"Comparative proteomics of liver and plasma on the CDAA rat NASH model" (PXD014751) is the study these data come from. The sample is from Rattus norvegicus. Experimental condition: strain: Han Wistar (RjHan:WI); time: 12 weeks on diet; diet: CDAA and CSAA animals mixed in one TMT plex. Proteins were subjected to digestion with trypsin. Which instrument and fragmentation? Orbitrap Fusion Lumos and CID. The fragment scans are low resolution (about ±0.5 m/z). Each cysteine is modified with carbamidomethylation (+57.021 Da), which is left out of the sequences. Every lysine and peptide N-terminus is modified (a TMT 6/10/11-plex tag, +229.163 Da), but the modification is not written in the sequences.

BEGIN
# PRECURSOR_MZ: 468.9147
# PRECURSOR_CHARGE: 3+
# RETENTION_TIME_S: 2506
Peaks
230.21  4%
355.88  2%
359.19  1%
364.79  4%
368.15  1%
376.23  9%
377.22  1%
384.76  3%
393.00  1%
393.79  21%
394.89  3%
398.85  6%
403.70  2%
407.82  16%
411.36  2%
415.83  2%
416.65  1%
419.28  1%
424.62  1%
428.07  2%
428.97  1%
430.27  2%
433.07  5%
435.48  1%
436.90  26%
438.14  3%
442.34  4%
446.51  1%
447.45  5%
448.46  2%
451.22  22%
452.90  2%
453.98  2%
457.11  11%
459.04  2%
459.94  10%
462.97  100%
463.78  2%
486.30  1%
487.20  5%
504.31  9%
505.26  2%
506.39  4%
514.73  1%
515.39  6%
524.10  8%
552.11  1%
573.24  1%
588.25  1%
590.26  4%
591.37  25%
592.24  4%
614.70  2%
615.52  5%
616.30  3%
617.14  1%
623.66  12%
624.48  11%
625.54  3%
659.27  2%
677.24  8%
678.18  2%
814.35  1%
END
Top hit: EACSHSQK
How sure: secure, 99%
Other possibilities: none found
Mods: only the fixed ones
Formula: C52[13C]8H99N15[15N]2O19S
Share of listed intensity explained: 51%
Backbone bonds with an ion: 5 of 7
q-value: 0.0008
Protein's organism: Rattus norvegicus
Order not shown by the fragments: E1-C3
Assigned peaks: 364.79 is y4(2+), 376.23 is y1, 377.22 is y1 13C, 407.82 is b5(2+), 451.22 is b6(2+), 462.97 is p-H2O(3+), 504.31 is y2, 505.26 is y2 13C, 590.26 is b3, 591.37 is y3, 592.24 is y3 13C, 677.24 is b4, 678.18 is b4 13C